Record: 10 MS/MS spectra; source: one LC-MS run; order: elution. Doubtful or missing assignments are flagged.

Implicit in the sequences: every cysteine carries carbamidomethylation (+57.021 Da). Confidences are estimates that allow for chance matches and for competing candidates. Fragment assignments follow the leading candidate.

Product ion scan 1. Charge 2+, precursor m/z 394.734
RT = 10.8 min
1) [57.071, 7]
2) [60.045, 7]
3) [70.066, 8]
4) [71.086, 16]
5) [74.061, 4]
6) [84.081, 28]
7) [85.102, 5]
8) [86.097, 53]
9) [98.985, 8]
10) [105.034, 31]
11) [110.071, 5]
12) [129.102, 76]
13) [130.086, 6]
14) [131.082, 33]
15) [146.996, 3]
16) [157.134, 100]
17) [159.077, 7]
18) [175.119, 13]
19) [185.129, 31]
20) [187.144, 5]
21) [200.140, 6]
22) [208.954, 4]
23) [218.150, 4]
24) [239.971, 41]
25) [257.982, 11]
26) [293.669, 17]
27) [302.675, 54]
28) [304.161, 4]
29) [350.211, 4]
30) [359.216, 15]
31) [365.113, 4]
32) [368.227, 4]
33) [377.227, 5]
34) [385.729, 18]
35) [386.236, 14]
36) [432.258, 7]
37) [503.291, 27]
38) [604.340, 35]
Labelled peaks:
| m/z | ion |
|---|---|
| 157.134 | a2 |
| 302.675 | y5++ |
| 86.097 | imm. L/I |
| 604.340 | y5 |
| 185.129 | b2 |
| 84.081 | imm. K-NH3 |
| 503.291 | y4 |
| 385.729 | precursor-H2O++ |
| 293.669 | y5-H2O++ |
| 359.216 | y6++ |
| 175.119 | y1 |
| 432.258 | y3 |
| 200.140 | AK internal |
| 304.161 | y2 |
| 74.061 | imm. T |
| 350.211 | y6-H2O++ |
Candidate peptides:
#1 ALTAKER (prob. 99%)

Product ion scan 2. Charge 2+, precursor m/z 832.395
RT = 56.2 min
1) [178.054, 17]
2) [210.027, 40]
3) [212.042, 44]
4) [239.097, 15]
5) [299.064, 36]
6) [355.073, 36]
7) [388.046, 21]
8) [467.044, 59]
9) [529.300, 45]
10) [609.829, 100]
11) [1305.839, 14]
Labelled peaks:
| m/z | ion |
|---|---|
| 529.300 | y5 |
Candidate peptides:
#1 MNDTPENPHVPVGEK (prob. 60%)

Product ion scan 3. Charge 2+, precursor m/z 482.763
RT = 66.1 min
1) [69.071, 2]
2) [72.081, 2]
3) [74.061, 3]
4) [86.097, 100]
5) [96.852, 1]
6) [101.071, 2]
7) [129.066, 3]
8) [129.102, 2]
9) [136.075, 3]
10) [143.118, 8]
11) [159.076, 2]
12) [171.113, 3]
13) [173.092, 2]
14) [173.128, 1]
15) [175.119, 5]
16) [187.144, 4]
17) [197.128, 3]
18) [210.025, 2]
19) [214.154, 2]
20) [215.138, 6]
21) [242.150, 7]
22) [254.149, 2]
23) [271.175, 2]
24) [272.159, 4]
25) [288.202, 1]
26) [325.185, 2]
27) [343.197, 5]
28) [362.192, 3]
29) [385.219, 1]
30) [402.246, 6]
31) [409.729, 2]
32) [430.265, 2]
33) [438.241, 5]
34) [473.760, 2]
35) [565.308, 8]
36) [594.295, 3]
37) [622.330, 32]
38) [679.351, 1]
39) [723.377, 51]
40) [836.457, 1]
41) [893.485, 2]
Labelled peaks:
| m/z | ion |
|---|---|
| 86.097 | imm. L/I |
| 723.377 | y6 |
| 622.330 | y5 |
| 565.308 | y4 |
| 143.118 | GI-CO internal |
| 242.150 | b3 |
| 215.138 | IT internal |
| 402.246 | y3 |
| 343.197 | b4 |
| 438.241 | y8-H2O++ |
| 175.119 | y1 |
| 187.144 | IT-CO internal |
| 272.159 | GIT internal |
| 136.075 | imm. Y |
| 171.113 | GI internal |
| 129.066 | b2 |
| 197.128 | IT-H2O internal |
| 362.192 | y6++ |
| 74.061 | imm. T |
| 473.760 | precursor-H2O++ |
| 101.071 | a2 |
| 254.149 | GIT-H2O internal |
| 893.485 | y8 |
| 409.729 | y7-H2O++ |
| 214.154 | a3 |
| 271.175 | y2-NH3 |
| 159.076 | TG internal |
| 325.185 | b4-H2O |
| 288.202 | y2 |
| 385.219 | y3-NH3 |
| 836.457 | y7 |
Candidate peptides:
#1 AGITGYNIR (prob. 99%)

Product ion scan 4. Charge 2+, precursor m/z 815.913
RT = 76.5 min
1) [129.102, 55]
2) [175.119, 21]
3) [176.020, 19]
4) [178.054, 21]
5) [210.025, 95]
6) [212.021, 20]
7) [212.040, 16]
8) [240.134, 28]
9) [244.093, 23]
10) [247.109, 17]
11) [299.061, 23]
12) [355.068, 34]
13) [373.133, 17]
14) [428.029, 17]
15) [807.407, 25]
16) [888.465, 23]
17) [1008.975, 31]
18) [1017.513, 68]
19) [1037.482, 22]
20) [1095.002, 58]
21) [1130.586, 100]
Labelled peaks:
| m/z | ion |
|---|---|
| 1130.586 | y9 |
| 1017.513 | y8 |
| 807.407 | precursor-NH3++ |
| 244.093 | b2 |
| 888.465 | y7 |
| 373.133 | b3 |
Candidate peptides:
#1 DQEKLEYQLATRH (prob. 90%)

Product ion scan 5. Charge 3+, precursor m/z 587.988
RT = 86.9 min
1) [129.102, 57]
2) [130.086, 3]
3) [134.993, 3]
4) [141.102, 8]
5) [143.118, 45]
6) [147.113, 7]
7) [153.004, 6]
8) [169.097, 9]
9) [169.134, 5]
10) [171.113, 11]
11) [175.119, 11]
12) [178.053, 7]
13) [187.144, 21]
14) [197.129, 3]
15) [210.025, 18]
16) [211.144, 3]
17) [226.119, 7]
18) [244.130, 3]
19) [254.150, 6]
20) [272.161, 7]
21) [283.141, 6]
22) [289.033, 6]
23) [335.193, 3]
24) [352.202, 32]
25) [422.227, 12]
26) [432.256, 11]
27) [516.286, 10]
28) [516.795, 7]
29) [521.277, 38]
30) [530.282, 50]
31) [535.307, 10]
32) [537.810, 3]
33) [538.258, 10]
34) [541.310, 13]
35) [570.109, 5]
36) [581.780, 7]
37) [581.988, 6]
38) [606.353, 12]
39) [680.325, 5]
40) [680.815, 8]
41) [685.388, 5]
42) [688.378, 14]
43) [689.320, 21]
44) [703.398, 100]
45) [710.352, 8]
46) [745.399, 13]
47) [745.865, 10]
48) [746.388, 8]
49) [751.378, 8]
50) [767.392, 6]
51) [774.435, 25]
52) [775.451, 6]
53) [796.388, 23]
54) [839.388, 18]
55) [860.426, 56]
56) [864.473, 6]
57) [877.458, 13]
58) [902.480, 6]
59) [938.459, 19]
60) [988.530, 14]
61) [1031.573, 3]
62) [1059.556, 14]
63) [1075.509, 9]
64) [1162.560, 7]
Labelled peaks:
| m/z | ion |
|---|---|
| 703.398 | y7 |
| 129.102 | a2 |
| 860.426 | b8 |
| 530.282 | b10++ |
| 521.277 | b10-H2O++ |
| 352.202 | y7++ |
| 774.435 | y8 |
| 988.530 | b9 |
| 1059.556 | b10 |
| 688.378 | b6 |
| 541.310 | b5 |
| 745.399 | b7 |
| 422.227 | y4 |
| 535.307 | y5 |
| 169.097 | AP internal |
| 141.102 | AP-CO internal |
| 147.113 | y1 |
| 581.988 | precursor-H2O+++ |
| 685.388 | y7-H2O |
| 335.193 | y3 |
| 244.130 | DK internal |
| 130.086 | y1-NH3 |
Candidate peptides:
#1 GVREVFGDKAPAISSTK (prob. 99%)
Looks chimeric with: GITINTSHVEYDSAVR/3 at m/z 587.96, with b2 171.113, y1 175.119, b3 272.161, y4 432.256, y6 710.352, y7 839.388, y8 938.459

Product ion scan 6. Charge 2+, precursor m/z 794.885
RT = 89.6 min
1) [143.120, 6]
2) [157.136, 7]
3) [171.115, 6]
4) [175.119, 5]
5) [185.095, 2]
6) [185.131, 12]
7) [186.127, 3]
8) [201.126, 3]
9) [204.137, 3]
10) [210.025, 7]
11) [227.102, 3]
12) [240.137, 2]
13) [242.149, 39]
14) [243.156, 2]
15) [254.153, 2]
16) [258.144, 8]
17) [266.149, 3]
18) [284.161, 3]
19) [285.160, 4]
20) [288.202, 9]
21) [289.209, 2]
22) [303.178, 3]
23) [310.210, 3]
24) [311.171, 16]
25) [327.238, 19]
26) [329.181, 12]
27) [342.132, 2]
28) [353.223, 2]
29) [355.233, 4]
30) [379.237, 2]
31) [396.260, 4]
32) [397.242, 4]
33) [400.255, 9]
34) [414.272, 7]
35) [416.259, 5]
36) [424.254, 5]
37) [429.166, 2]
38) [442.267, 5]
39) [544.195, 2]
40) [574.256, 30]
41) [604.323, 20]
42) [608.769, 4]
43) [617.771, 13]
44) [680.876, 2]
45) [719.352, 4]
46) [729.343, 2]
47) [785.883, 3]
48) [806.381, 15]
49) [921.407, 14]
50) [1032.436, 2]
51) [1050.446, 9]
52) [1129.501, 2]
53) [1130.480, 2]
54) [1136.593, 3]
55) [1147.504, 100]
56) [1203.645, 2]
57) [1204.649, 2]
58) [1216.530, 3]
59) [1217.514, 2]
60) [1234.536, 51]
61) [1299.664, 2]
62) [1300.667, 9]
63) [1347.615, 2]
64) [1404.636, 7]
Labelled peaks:
| m/z | ion |
|---|---|
| 1147.504 | y10 |
| 1234.536 | y11 |
| 242.149 | b3 |
| 574.256 | y10++ |
| 604.323 | y5 |
| 327.238 | a4 |
| 806.381 | y7 |
| 921.407 | y8 |
| 617.771 | y11++ |
| 185.131 | b2 |
| 329.181 | AGLS internal |
| 1050.446 | y9 |
| 258.144 | GLS internal |
| 1404.636 | y13 |
| 414.272 | a5 |
| 157.136 | a2 |
| 175.119 | y1 |
| 442.267 | b5 |
| 424.254 | b5-H2O |
| 416.259 | y3 |
| 355.233 | b4 |
| 719.352 | y6 |
| 608.769 | y11-H2O++ |
| 785.883 | precursor-H2O++ |
| 227.102 | PE internal |
| 303.178 | y2 |
| 1216.530 | y11-H2O |
| 1032.436 | y9-H2O |
| 729.343 | y14-H2O++ |
| 342.132 | PED internal |
| 1217.514 | y11-NH3 |
| 1130.480 | y10-NH3 |
| 1129.501 | y10-H2O |
| 1347.615 | y12 |
Candidate peptides:
#1 LAGLSPEDSDGMLQR (prob. 99%)

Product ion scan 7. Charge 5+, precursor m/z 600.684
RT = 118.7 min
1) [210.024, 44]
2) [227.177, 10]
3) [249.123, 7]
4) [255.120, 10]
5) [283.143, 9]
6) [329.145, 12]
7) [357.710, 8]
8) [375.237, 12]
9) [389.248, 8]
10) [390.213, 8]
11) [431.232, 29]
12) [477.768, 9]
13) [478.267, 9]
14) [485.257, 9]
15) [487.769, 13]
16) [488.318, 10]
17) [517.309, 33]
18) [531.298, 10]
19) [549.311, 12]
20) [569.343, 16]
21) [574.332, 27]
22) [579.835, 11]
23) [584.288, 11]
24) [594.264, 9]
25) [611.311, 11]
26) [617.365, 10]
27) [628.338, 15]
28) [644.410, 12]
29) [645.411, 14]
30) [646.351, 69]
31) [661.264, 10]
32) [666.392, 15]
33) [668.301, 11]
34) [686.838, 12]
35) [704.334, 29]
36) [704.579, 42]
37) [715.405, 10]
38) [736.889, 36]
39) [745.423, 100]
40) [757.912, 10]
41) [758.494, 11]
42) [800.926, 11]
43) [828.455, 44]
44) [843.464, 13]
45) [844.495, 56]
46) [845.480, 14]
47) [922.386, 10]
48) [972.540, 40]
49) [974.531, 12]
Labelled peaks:
| m/z | ion |
|---|---|
| 745.423 | y6 |
| 646.351 | y5 |
| 844.495 | y7 |
| 972.540 | y8 |
| 736.889 | y13++ |
| 517.309 | y4 |
| 628.338 | y5-H2O |
| 329.145 | QAE internal |
| 800.926 | y14++ |
| 478.267 | y8-NH3++ |
| 477.768 | y8-H2O++ |
| 389.248 | y3 |
Candidate peptides:
#1 NAADASHHASDANHQAEDGKQVVEQTIR (prob. 90%)

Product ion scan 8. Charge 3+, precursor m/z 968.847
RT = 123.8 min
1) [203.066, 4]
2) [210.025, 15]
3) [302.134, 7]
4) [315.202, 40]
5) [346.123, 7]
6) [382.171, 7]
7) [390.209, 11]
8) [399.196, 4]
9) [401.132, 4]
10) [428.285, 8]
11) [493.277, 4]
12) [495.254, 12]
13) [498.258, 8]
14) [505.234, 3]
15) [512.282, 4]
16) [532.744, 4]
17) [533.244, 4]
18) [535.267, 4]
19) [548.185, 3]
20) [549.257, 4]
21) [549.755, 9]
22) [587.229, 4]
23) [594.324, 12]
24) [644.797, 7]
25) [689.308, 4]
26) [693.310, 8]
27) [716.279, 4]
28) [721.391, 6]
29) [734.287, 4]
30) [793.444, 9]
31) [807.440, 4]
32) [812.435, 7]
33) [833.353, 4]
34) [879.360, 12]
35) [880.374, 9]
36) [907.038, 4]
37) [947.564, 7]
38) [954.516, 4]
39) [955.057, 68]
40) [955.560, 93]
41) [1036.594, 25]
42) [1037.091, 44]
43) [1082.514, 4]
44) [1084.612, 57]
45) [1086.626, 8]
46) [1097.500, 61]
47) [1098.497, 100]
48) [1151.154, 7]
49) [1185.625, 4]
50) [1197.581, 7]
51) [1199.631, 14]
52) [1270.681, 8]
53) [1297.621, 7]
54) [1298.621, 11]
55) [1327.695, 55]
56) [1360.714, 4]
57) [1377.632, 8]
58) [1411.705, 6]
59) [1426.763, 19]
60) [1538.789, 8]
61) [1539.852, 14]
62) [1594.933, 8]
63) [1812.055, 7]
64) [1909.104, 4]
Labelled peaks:
| m/z | ion |
|---|---|
| 955.560 | y18++ 13C |
| 955.057 | y18++ |
| 1037.091 | y19++ 13C |
| 315.202 | y3 |
| 1036.594 | y19++ |
| 428.285 | y4 |
| 1812.055 | y17 |
| 947.564 | y9 |
| 587.229 | b6-H2O |
| 734.287 | b7 |
| 1909.104 | y18 |
| 716.279 | b7-H2O |
| 833.353 | b8 |
Candidate peptides:
#1 SVSDSEEVYPPQAVLDKLYVSAVLPAK (prob. 90%)

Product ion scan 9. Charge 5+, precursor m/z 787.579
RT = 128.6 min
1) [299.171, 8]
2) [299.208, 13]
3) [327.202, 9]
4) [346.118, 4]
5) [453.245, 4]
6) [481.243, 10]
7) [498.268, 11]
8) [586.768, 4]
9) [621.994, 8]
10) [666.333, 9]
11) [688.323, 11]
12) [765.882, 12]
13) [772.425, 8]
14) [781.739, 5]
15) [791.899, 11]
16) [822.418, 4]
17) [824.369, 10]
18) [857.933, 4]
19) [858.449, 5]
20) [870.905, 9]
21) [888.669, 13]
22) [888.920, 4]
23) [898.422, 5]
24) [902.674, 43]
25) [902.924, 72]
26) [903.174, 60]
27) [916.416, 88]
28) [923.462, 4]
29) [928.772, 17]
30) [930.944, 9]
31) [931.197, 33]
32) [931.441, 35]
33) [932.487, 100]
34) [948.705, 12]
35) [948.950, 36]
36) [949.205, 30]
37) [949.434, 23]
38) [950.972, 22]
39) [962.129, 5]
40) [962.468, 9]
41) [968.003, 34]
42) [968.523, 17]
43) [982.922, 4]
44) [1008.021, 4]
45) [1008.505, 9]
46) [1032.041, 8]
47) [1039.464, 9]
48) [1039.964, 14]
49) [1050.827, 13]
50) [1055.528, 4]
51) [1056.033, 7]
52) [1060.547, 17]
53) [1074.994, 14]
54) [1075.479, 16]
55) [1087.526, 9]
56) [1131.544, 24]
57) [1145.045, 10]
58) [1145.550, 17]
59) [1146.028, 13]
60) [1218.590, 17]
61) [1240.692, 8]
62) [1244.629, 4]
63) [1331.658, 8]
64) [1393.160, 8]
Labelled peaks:
| m/z | ion |
|---|---|
| 916.416 | y8 |
| 1131.544 | y10 |
| 950.972 | y18++ |
| 1145.550 | y21++ 13C |
| 928.772 | y26+++ |
| 1218.590 | y22++ |
| 1146.028 | b23++ |
| 299.208 | a4 |
| 765.882 | y14++ |
| 688.323 | y6 |
| 1145.045 | y21++ |
| 1087.526 | y20++ |
| 327.202 | b4 |
| 666.333 | y12++ |
| 1393.160 | b28-H2O++ |
| 1331.658 | y12 |
| 346.118 | GACG internal |
| 822.418 | y15++ |
| 1244.629 | y11 |
| 857.933 | y16++ |
Candidate peptides:
#1 AAALGACGIHEVPGGHFDCLGEALAQSLSKPMPEEASR (prob. 90%)

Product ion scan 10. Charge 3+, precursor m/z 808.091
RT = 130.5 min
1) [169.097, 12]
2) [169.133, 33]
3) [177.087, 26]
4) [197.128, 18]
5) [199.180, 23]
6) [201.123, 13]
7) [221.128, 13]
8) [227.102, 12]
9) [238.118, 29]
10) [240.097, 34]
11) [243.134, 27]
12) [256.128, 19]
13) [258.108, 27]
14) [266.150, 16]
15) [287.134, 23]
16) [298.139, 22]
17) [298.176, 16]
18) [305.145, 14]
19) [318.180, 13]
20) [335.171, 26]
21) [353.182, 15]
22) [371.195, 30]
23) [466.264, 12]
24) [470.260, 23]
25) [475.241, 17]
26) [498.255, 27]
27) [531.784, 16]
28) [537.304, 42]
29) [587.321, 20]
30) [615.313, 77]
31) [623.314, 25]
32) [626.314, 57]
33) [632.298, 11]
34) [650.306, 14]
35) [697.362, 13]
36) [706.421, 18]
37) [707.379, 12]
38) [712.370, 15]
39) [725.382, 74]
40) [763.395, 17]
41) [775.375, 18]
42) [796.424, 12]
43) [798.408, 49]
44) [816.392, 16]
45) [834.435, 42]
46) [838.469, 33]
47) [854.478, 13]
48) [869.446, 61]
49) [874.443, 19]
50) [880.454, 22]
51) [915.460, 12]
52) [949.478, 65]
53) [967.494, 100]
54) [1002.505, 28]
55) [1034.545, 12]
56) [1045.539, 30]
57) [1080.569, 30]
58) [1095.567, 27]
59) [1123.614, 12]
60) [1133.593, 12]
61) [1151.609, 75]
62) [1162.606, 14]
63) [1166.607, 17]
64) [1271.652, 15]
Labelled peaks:
| m/z | ion |
|---|---|
| 967.494 | b10 |
| 615.313 | b6 |
| 1151.609 | b12 |
| 949.478 | b10-H2O |
| 626.314 | PASLEQ internal |
| 537.304 | PPASLA internal |
| 1080.569 | b11 |
| 371.195 | LEQ internal |
| 238.118 | PAS-H2O internal |
| 498.255 | PASLE internal |
| 177.087 | y2 |
| 470.260 | LEQV internal |
| 287.134 | y3-H2O |
| 880.454 | b9 |
| 298.139 | PEA internal |
| 587.321 | a6 |
| 256.128 | PAS internal |
| 266.150 | APP internal |
| 712.370 | b7 |
| 1271.652 | y12 |
| 353.182 | PPAS internal |
| 305.145 | y3 |
| 318.180 | b3 |
| 466.264 | PPASL internal |
| 1123.614 | a12 |
| 1133.593 | b12-H2O |
Candidate peptides:
#1 LGFPEAPPASLAPASLEQVLEQAS (prob. 90%)

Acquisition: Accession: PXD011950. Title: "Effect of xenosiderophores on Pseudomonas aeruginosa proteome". The sample originates from Pseudomonas aeruginosa PAO1. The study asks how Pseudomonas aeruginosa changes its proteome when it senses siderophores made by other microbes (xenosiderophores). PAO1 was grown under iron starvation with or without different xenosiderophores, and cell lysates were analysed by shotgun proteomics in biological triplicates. Recorded for this sample: strain: PAO1; material: cell lysate; medium: iron-starvation medium. Cleaved with trypsin. Analysis was carried out on Q Exactive.